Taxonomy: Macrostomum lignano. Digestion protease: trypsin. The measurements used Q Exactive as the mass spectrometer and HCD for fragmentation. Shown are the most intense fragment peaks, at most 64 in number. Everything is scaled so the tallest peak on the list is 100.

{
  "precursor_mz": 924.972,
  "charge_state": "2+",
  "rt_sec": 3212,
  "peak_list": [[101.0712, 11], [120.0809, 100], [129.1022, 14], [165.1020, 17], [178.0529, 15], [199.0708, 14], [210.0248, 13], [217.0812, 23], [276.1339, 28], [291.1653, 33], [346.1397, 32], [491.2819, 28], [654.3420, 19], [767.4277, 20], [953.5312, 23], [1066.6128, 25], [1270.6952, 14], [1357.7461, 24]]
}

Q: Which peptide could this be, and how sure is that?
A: DTFQSGFLSVLYSIGSK, 99%

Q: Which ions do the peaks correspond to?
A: 101.07 (imm(Q)); 120.08 (imm(F)); 129.10 (y1-H2O); 199.07 (b2-H2O); 217.08 (b2); 276.13 (internal-FQ); 291.17 (y3); 346.14 (b3-H2O); 491.28 (y5); 654.34 (y6); 767.43 (y7); 953.53 (y9); 1066.61 (y10); 1270.70 (y12); 1357.75 (y13)

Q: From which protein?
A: DUF667 domain-containing protein (A0A1I8GGG5), residues 703 to 719; number of other genes with the same peptide: 10.